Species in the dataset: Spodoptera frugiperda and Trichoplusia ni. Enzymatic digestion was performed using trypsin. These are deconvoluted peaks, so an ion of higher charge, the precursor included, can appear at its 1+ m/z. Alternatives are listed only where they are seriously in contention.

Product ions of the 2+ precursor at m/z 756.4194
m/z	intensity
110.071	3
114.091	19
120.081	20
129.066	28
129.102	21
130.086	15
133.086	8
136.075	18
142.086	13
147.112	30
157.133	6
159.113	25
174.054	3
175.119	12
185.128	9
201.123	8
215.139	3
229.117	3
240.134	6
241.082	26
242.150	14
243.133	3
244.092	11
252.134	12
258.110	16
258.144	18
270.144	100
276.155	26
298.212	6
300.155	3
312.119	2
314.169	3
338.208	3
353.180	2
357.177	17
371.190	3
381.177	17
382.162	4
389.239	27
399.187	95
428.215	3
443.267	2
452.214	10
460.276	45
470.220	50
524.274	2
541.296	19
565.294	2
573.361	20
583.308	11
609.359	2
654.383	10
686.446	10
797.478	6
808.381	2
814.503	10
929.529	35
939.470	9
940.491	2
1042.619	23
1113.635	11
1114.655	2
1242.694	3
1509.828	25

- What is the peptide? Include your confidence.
  [Formyl]-IQEAIDQLLALEK
ID confidence: 85%
Other possibilities: anything else, 15%

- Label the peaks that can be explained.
  147.112 y1 +K; 276.155 y2 +E; 389.239 y3 +L; 460.276 y4 +A; 573.361 y5 +L; 686.446 y6 +L; 814.503 y7 +Q; 929.529 y8 +D; 1042.619 y9 +I; 1242.694 y11 +EA; 142.086 b1 +[Formyl]-I; 270.144 b2 +Q; 399.187 b3 +E; 470.220 b4 +A; 583.308 b5 +I; 939.470 b8 +DQL; 129.102 y1-H2O; 130.086 y1-NH3; 258.144 y2-H2O; 797.478 y7-NH3; 252.134 b2-H2O; 381.177 b3-H2O; 382.162 b3-NH3; 452.214 b4-H2O; 565.294 b5-H2O; 808.381 b7-H2O; 114.091 a1; 242.150 a2; 371.190 a3; 157.133 int(AI-CO); 185.128 int(AI); 201.123 int(ID-CO); 215.139 int(LE-CO); 229.117 int(ID); 243.133 int(LE); 244.092 int(DQ); 258.110 int(QE); 298.212 int(LLA); 300.155 int(AID); 314.169 int(EAI); 357.177 int(IDQ); 428.215 int(AIDQ)

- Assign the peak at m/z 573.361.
  Peak at m/z 573.361, assigned y5: the last 5 residues (LALEK), charge 1+.

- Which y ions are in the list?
  y1, y2, y3, y4, y5, y6, y7, y8, y9 and y11.

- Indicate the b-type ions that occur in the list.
  b1, b2, b3, b4, b5 and b8.

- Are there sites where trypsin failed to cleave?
  No missed cleavages.